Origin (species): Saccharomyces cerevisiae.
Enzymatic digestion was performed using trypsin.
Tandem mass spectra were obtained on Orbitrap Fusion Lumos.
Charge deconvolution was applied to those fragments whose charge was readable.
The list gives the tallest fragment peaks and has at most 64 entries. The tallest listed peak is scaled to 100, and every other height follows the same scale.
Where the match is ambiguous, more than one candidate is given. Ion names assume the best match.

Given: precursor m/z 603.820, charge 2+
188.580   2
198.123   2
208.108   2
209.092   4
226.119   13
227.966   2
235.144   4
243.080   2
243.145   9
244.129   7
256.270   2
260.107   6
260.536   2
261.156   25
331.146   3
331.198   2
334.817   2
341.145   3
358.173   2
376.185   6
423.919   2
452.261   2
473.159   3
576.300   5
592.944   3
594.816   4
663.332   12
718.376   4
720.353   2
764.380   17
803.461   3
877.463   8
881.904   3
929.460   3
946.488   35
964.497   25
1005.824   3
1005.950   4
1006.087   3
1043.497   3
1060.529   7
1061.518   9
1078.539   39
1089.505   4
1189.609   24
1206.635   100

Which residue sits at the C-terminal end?
K (lysine).

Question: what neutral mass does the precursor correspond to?
1205.625 Da, obtained as 2 × (m/z − 1.00728).

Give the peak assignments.
y2 +NK	261.156
y3 +D	376.185
y5 +SL	576.300
y6 +S	663.332
y7 +T	764.380
y8 +L	877.463
y9 +S	964.497
y10 +N	1078.539
b2 +KN	243.145
b7	718.376
b9 +LD	946.488
b10 +N	1060.529
y2-NH3	244.129
y3-H2O	358.173
y10-NH3	1061.518
b2-NH3	226.119
b9-NH3	929.460
b10-NH3	1043.497
parent-H2O^2+	594.816
parent	1206.635

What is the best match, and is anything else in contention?
KNSLTSSLDNK
Confidence in the match: 99%